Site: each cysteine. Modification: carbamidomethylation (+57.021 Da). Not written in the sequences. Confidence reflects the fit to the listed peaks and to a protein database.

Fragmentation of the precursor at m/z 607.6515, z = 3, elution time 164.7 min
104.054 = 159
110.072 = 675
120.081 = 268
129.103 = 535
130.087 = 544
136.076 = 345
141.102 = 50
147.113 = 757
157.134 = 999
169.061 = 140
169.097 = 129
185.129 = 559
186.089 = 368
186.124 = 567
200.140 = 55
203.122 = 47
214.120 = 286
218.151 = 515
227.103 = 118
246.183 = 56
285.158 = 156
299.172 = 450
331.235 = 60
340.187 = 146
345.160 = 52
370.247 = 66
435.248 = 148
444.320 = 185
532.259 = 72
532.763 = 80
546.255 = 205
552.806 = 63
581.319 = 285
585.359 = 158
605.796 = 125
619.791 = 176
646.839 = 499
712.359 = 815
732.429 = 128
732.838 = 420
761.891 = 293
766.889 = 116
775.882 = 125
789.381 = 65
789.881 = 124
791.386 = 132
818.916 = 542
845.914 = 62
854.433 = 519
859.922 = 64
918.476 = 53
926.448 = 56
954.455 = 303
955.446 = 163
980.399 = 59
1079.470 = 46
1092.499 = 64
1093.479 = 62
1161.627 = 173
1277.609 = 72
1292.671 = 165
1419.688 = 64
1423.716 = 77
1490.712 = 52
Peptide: LANVMMGPYRQ(+0.98)DLLAK [0.99]
Modified residues: deamidation on Q11 | Elemental formula: C80H133N21O23S2 | Calculated mass: 1819.9325 Da | Mass error: +0.1 ppm | From protein: Vinculin (VCL, P18206) | Position in protein: 529-544 | Neutral mass: 1819.933 Da
Identified fragments:
immonium M	104.054
y1-H2O	129.103
y1-NH3	130.087
immonium Y	136.076
y1	147.113
a2	157.134
b2	185.129
AN internal	186.089
NV-CO internal	186.124
y2-H2O	200.140
NV internal	214.120
y2	218.151
ANV internal	285.158
b3	299.172
y3	331.235
NVM internal	345.160
y4	444.320
y9++	552.806
y10++	581.319
y11++	646.839
y12++	712.359
y13++	761.891
y14++	818.916
y15-NH3++	845.914
y15++	854.433
y10	1161.627
y11	1292.671
y12	1423.716
b13	1490.712

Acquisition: organism=Homo sapiens. Experimental condition: material: cells; extract: HLA class I bound peptides (immunoprecipitation); fraction: SCX fraction 3. Fragmentation technique: HCD.